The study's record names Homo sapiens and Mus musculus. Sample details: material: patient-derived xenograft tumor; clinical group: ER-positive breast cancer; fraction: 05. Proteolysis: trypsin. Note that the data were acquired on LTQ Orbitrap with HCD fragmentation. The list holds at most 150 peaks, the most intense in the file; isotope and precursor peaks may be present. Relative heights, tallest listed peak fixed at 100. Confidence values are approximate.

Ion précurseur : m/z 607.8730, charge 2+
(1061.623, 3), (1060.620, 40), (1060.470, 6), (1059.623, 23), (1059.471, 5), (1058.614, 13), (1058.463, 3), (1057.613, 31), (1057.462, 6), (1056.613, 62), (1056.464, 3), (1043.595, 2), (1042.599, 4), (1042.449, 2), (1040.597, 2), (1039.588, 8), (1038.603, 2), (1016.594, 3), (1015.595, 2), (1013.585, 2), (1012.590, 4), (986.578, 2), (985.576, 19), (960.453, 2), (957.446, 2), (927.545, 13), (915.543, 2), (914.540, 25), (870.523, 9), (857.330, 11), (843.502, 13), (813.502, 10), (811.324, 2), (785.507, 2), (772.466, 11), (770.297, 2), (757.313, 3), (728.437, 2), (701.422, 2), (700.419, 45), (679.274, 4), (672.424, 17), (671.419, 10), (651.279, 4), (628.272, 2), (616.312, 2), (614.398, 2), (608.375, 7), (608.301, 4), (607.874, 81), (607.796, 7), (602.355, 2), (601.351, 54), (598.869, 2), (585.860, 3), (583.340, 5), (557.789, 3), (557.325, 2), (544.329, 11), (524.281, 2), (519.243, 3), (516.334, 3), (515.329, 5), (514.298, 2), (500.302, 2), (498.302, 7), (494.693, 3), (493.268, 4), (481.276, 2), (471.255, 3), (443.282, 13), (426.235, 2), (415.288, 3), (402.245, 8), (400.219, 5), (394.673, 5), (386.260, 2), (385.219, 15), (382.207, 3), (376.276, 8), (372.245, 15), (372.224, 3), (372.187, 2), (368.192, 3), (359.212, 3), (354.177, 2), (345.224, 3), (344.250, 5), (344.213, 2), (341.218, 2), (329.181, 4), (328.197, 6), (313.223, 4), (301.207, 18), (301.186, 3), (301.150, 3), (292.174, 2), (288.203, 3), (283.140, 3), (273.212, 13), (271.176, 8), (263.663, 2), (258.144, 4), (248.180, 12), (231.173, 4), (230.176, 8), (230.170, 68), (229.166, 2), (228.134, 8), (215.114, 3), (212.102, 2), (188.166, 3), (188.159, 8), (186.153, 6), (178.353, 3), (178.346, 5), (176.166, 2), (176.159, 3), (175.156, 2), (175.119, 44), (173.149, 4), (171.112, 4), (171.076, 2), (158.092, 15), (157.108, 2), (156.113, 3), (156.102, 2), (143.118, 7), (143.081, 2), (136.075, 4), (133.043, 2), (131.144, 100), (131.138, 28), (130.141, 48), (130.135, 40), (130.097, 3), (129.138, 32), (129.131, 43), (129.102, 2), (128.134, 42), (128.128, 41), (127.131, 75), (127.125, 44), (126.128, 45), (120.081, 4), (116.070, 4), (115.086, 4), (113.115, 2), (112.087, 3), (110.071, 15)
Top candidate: [TMT6plex]-AAATGVIGGIR
ID confidence: 99%
Also possible: none in contention
Modifications: a TMT 6/10/11-plex tag on the N-terminus
Formula: C50[13C]4H96N15[15N]O15
Monoisotopic mass: 1213.7346 Da
Explained intensity: 71%
Bonds covered: 10 of 10
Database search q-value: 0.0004
Observed mass: 1213.731 Da
Order not fixed by the main ion series: none
Fragment annotation:
| m/z | ion |
|---|---|
| 175.12 | y1 |
| 288.20 | y2 |
| 345.22 | y3 |
| 402.25 | y4 |
| 515.33 | y5 |
| 614.40 | y6 |
| 671.42 | y7 |
| 772.47 | y8 |
| 843.50 | y9 |
| 914.54 | y10 |
| 301.21 | b1 |
| 372.25 | b2 |
| 443.28 | b3 |
| 544.33 | b4 |
| 601.35 | b5 |
| 700.42 | b6 |
| 813.50 | b7 |
| 870.52 | b8 |
| 927.55 | b9 |
| 157.11 | y1-H2O |
| 158.09 | y1-NH3 |
| 271.18 | y2-NH3 |
| 328.20 | y3-NH3 |
| 385.22 | y4-NH3 |
| 498.30 | y5-NH3 |
| 583.34 | b5-H2O |
| 273.21 | a1 |
| 344.25 | a2 |
| 415.29 | a3 |
| 516.33 | a4 |
| 672.42 | a6 |
| 785.51 | a7 |
| 598.87 | prec-H2O²⁺ |
| 607.87 | prec²⁺ |
| 115.09 | int AA-CO |
| 143.08 | int AA |
| 143.12 | int IG-CO |
| 171.11 | int IG |
| 228.13 | int IGG |
| 258.14 | int TGV |
| 301.15 | int AATG |
| 329.18 | int ATGV |
| 341.22 | int IGGI |
| 112.09 | immonium R-NH3 |
| 230.17 | intact tag |
| 126.13 | tag reporter |
| 127.13 | tag reporter |
| 127.13 | tag reporter |
| 128.13 | tag reporter |
| 128.13 | tag reporter |
| 129.13 | tag reporter |
| 129.14 | tag reporter |
| 130.14 | tag reporter |
| 130.14 | tag reporter |
| 131.14 | tag reporter |
| 131.14 | tag reporter |
| 231.17 | intact tag iso1 |
| 602.36 | b5 iso1 |
| 608.38 | prec²⁺ iso1 |
| 701.42 | b6 iso1 |
| 915.54 | y10 iso1 |